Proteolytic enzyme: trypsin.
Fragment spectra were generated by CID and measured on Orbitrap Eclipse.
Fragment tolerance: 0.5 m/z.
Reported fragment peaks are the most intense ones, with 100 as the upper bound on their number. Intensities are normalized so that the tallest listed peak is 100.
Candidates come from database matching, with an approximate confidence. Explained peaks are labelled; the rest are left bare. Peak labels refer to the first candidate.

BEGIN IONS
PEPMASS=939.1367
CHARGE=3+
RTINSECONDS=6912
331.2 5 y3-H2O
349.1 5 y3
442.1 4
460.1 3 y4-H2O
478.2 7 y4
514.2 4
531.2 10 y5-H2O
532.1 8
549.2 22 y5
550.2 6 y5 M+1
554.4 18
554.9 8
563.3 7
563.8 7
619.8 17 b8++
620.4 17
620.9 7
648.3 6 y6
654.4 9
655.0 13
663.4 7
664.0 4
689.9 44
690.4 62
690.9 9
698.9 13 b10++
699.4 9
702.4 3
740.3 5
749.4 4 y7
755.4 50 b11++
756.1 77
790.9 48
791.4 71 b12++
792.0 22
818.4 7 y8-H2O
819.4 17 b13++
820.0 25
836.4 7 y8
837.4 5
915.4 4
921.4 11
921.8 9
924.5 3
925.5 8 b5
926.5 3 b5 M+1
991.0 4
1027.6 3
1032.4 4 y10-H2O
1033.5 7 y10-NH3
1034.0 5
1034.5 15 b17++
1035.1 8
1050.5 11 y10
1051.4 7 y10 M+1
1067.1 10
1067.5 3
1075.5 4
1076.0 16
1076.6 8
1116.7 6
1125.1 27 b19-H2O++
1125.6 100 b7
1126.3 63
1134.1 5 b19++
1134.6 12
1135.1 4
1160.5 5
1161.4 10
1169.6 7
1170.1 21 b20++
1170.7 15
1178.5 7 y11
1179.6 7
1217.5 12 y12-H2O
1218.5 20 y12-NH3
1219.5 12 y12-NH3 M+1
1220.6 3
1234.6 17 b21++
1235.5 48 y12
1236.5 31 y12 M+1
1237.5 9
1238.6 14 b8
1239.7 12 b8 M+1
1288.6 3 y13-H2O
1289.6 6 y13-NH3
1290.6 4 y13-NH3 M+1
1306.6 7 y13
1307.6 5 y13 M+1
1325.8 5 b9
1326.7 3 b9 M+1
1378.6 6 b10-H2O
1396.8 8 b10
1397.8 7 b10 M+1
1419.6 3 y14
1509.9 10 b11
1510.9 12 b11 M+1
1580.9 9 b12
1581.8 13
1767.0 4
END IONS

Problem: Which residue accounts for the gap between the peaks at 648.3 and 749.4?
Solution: Measured gap 101.1 versus residue mass 101.0: a match to threonine (T).

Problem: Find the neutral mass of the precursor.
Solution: 2814.388 Da, where the mass equals 3 times (m/z − 1.00728).

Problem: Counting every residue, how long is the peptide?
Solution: Peptide length = 24 residues.

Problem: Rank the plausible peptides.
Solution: (tmtpro)-DTFAWTVLSALAGQVDSTVAEDNT
Confidence in the match: 99%